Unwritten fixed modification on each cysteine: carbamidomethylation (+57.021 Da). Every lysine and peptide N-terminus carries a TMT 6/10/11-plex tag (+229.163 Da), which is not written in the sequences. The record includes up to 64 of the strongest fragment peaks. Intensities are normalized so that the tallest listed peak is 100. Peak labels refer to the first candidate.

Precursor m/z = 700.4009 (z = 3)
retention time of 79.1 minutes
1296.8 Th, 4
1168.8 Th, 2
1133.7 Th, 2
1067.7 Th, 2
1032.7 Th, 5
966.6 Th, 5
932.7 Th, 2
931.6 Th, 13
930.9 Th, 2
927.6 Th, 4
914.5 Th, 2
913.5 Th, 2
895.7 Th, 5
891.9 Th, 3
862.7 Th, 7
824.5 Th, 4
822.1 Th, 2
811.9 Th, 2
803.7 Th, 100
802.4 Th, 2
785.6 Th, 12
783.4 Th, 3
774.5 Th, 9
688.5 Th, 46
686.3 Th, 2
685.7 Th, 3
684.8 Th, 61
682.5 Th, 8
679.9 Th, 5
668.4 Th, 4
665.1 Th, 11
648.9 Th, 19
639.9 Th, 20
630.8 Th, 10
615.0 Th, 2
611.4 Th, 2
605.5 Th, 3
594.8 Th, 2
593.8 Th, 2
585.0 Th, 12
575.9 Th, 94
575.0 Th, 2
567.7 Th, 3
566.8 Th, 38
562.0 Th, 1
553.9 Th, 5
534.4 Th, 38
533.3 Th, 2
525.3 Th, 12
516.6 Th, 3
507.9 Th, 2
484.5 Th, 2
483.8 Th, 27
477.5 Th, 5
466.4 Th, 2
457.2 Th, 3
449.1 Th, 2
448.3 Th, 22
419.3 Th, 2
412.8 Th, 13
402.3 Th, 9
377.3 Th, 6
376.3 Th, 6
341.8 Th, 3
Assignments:
- y1 +K, 376.3
- y2 +T, 477.5
- y3 +G, 534.4
- y4 +A, 605.5
- y6 +PT, 803.7
- y6^2+, 402.3
- y7 +Q, 931.6
- y7^2+, 466.4
- y8 +T, 1032.7
- y9 +T, 1133.7
- y9^2+, 566.8
- b5, 611.4
- b6 +A, 682.5
- b8 +AA, 824.5
- b8^2+, 412.8
- b9 +A, 895.7
- b9^2+, 448.3
- b10 +A, 966.6
- b10^2+, 483.8
- b11 +T, 1067.7
- b12 +T, 1168.8
- b12^2+, 585.0
- b13 +Q, 1296.8
- b13^2+, 648.9
- b17^2+, 811.9
- b18^2+ +T, 862.7
- y6-H2O, 785.6
- y12-H2O^2+, 665.1
- b11-H2O^2+, 525.3
- b12-H2O^2+, 575.9
- b13-H2O^2+, 639.9
- b16-H2O^2+, 774.5
- b14-H2O^2+ or y5-H2O, 688.5
- y7 isotope, 932.7
Possible identities:
* APAAAAAAAATTQPTAGTK	high, 99%
Calculated mass: 2098.1788 Da | Precursor mass error: +1.0 ppm | Share of listed intensity explained: 80% | Protein: Pre-mRNA-processing factor 39 (PAPYR_997, A0ABQ8UTA6) | Position in protein: 493-511 | Measured neutral mass: 2098.181 Da | Order taken from the database: A1-A5, P14-T15

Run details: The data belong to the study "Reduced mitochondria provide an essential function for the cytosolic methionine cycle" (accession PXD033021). The sample analysed here came from Paratrimastix pyriformis. Protein digestion was performed with trypsin. Instrument used: Orbitrap Fusion. Fragmentation used: CID. Fragments were measured at unit resolution, so match them within 0.5 m/z.